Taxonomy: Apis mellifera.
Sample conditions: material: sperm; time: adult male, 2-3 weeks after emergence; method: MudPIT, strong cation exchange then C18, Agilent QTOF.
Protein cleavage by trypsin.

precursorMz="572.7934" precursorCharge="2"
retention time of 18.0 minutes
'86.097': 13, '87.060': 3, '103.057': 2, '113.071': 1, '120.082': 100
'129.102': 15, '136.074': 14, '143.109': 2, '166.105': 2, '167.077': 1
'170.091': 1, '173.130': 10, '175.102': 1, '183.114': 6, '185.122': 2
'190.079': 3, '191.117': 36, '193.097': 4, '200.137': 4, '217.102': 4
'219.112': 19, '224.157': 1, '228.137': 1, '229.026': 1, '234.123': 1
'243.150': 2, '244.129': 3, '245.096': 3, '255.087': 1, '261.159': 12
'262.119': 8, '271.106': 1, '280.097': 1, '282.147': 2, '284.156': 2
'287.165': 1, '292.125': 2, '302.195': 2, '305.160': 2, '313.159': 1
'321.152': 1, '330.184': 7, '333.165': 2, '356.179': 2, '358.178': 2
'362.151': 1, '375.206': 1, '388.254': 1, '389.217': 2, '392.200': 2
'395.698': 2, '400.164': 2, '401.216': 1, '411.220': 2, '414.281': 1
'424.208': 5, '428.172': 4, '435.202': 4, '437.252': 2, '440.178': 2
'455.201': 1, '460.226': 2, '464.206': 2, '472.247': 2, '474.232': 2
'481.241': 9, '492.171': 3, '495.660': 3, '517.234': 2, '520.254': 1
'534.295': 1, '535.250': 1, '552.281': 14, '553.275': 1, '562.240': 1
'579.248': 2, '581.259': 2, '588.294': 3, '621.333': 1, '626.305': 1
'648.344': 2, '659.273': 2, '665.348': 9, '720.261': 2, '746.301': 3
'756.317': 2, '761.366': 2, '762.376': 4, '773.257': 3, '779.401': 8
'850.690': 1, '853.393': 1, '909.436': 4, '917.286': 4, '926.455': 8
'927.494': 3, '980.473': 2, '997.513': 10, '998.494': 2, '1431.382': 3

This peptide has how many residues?
10 amino acid residues.

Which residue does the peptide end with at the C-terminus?
Lysine, written K.

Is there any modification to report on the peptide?
None.

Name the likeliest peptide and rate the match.
FAFNLAGYNK, probability 0.99

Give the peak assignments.
y2 at 261.159, y3 at 424.208, y4 at 481.241, y5 at 552.281, y6 at 665.348, y7 at 779.401, y8 at 926.455, y9 at 997.513, b2 at 219.112, b9 at 998.494, y1-H2O at 129.102, y2-NH3 at 244.129, y4-NH3 at 464.206, y5-NH3 at 535.250, y6-NH3 at 648.344, y7-NH3 at 762.376, y8-NH3 at 909.436, b9-H2O at 980.473, a2 at 191.117, int. NL-CO at 200.137, int. NL at 228.137, int. FN-CO at 234.123, int. FN at 262.119, int. AGY at 292.125, int. FNL at 375.206, immonium L/I at 86.097, immonium F at 120.082, immonium Y at 136.074, y5 iso1 at 553.275

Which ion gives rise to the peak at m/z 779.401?
The peak at m/z 779.401 belongs to y7, i.e. the last 7 residues (NLAGYNK), charge 1+.

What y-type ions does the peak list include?
y2, y3, y4, y5, y6, y7, y8 and y9.